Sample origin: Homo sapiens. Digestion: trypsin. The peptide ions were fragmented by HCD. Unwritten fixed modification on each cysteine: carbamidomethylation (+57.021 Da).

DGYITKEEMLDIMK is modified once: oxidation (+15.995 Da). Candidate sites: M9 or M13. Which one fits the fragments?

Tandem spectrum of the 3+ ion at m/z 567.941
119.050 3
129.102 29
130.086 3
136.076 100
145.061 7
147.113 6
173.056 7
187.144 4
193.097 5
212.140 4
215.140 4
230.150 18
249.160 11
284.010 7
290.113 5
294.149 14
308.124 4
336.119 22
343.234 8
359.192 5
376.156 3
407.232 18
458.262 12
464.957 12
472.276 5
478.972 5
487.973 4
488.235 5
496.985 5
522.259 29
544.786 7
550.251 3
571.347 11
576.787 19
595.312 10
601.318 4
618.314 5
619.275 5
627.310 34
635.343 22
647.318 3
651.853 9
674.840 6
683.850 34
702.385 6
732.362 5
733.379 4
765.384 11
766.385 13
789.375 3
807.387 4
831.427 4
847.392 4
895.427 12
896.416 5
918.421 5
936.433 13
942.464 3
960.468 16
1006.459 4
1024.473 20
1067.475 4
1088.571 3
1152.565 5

Site = M13; peptide = DGYITKEEMLDIM[Oxidation]K. M13, not M9, is consistent with y3 at 407.232, y4 at 522.259 and y5 at 635.343.

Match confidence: 99%
Assignments: immonium Y = 136.076, y11++ = 683.850, y10++ = 627.310, y1-H2O = 129.102, y4 = 522.259, b3 = 336.119, y5 = 635.343, y8 = 1024.473, y9++ = 576.787, y2-CH4SO = 230.150, y3 = 407.232, y8-CH4SO = 960.468, y2 = 294.149, y6 = 766.385, b8 = 936.433, y7 = 895.427, y4-CH4SO = 458.262, y5-CH4SO = 571.347, y12++ = 765.384, y10-CH4SO++ = 595.312, y11-CH4SO++ = 651.853, y3-CH4SO = 343.234, y9-CH4SO++ = 544.786, b2 = 173.056, a2 = 145.061, y11-H2O++ = 674.840, y6-CH4SO = 702.385, y1 = 147.113, y5-NH3 = 618.314, int ITKE = 472.276, y9 = 1152.565, b8-H2O = 918.421, int TKEE = 488.235, int TKE = 359.192, a3 = 308.124, int IT-CO = 187.144, b9 = 1067.475, y7-CH4SO = 831.427, int IT = 215.140, b7 = 807.387, y8-H2O = 1006.459, y9-CH4SO = 1088.571, b7-H2O = 789.375, y1-NH3 = 130.086, int DIM[Oxidation] = 376.156, b5 = 550.251